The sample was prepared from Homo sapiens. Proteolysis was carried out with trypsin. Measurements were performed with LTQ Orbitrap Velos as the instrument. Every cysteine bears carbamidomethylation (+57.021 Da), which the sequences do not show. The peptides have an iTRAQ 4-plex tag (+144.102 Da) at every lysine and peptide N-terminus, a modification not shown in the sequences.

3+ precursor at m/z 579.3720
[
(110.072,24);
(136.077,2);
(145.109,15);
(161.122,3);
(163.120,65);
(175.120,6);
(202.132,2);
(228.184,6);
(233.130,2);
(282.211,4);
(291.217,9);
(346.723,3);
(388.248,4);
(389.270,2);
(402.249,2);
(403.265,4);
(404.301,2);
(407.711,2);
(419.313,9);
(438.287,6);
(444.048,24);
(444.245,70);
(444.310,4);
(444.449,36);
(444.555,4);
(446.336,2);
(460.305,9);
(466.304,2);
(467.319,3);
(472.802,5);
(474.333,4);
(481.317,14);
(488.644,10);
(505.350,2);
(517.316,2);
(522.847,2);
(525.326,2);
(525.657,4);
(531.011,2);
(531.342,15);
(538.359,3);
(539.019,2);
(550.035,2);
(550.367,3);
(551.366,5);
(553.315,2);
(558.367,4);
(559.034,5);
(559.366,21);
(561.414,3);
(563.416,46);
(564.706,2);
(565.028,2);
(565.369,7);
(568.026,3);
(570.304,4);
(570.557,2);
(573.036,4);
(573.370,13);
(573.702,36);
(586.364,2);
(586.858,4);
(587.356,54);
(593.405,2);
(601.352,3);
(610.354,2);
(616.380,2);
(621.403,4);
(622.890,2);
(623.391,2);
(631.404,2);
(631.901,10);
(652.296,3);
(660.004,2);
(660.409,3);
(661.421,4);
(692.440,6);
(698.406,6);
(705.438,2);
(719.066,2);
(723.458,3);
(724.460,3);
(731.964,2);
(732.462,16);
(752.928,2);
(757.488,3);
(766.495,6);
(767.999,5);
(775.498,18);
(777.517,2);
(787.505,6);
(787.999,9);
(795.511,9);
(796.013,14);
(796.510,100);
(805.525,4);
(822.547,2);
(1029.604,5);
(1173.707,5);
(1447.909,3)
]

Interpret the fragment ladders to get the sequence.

The 3+ precursor ion, m/z 579.3720, has neutral mass 1735.094 Da.

From the C-terminus, the y series, with water plus one proton (19.018) as its origin:
y1 291.217: +272.199 = K(+144.10)
y2 563.416: +272.199 = K(+144.10)
y4 775.498: +212.082 = a gap that fits D + P (order open)
From the final y ion to the whole peptide (MH+): 960.60 = a gap (residues unknown)

With a proton (1.007) as the starting point, the b ladder from the N-terminus reads:
b1 202.132: +201.125 = G with the terminal +144.10
b2 474.333: +272.201 = K(+144.10)
b3 621.403: +147.070 = F
b4 692.440: +71.037 = A
b5 805.525: +113.085 = L/I
b(n) 1173.707: +368.182 = a gap (residues unknown)
The gap from the last b ion to the whole peptide (MH+, less water) is 544.38, which corresponds to a gap consistent with K(+144.10) + K(+144.10)

Given the precursor mass, the b ion at 805.525 and the y ion at 775.498 break bonds that are 156.09 apart: R

Together the steps give GKFALR[212.082]KK, with each open stretch written as its mass. Each L may be isoleucine.

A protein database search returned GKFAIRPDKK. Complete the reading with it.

212.082 Da is PD, whose residues add up to 212.080.
Whole peptide: calculated 1735.096 Da, measured 1735.094.

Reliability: 0.99
Fragment ions:
587.356 → b8++
563.416 → y2+
573.702 → precursor-NH3+++
775.498 → y4+
145.109 → intact tag
481.317 → b6++
573.370 → precursor-H2O+++
631.901 → y8++
291.217 → y1+
692.440 → b4+
438.287 → internal-AIRP
472.802 → b6-NH3++
1173.707 → b8+
767.999 → y9++
805.525 → b5+
388.248 → y4++
558.367 → y7++
474.333 → b2+
403.265 → b5++
282.211 → y2++
661.421 → y3-NH3+
621.403 → b3+
346.723 → b4++
723.458 → b9++
757.488 → y4-H2O+
202.132 → b1+
593.405 → a3+
466.304 → y5++
522.847 → y6++
446.336 → a2+
623.391 → y8-NH3++
622.890 → y8-H2O++